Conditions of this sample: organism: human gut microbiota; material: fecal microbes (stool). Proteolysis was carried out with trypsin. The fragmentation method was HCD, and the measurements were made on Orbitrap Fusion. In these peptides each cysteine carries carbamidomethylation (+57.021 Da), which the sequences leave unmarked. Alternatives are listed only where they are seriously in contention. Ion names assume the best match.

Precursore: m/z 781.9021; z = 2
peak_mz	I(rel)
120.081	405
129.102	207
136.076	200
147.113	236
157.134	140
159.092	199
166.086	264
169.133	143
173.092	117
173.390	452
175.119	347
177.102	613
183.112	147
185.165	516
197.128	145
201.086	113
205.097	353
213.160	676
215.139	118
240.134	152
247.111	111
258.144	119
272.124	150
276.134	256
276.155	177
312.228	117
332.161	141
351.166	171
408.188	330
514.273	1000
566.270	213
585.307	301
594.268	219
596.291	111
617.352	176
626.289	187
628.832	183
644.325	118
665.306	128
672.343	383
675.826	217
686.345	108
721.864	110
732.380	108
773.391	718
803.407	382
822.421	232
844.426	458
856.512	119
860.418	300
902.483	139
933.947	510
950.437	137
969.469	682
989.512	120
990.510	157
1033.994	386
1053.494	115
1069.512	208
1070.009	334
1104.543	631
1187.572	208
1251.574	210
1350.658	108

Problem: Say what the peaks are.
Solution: 147.113 is y1 +K, 276.155 is y2 +E, 617.352 is y5 +ELV, 732.380 is y6 +D, 803.407 is y7 +A, 902.483 is y8 +V, 989.512 is y9 +S, 1104.543 is y10 +D, 1251.574 is y11 +M[Oxidation], 626.289 is y11^2, 1350.658 is y12 +V, 675.826 is y12^2, 213.160 is b2 +VL, 312.228 is b3 +V, 129.102 is y1-H2O, 258.144 is y2-H2O, 1187.572 is y11-CH4SO, 185.165 is a2, 773.391 is precursor-NH3^2

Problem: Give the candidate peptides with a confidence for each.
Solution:
* VLVM[Oxidation]DSVADELVEK - 99%

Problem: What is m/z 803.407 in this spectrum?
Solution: The m/z 803.407 peak is y7, meaning the last 7 residues (ADELVEK), charge 1+.

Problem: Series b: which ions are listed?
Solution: b2 and b3.